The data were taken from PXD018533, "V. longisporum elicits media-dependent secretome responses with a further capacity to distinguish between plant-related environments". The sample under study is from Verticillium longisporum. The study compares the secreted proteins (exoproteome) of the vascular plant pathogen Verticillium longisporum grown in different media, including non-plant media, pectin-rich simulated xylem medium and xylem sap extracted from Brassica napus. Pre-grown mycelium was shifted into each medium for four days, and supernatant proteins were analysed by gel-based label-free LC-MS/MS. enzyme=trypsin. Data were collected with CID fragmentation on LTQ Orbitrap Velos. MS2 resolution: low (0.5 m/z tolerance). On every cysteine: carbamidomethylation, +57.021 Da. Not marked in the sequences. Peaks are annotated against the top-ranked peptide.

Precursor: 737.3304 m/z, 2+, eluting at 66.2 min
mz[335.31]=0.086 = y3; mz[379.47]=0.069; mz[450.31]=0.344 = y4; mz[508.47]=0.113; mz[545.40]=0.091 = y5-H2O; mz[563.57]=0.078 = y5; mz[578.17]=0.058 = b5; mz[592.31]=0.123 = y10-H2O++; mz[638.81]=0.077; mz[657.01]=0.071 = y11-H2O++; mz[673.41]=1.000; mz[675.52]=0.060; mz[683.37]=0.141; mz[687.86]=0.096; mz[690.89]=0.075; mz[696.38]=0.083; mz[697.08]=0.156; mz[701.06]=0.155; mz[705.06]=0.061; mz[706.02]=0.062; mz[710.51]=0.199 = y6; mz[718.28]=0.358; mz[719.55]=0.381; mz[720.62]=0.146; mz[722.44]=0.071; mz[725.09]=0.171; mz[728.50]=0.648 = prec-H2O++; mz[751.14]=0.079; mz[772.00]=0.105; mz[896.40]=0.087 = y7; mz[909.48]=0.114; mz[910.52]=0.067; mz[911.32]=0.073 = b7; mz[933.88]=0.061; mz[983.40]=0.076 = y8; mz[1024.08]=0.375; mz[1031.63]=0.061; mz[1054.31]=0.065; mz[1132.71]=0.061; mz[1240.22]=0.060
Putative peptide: (fo)-DEFASWFLDTSK
Conf.: leaning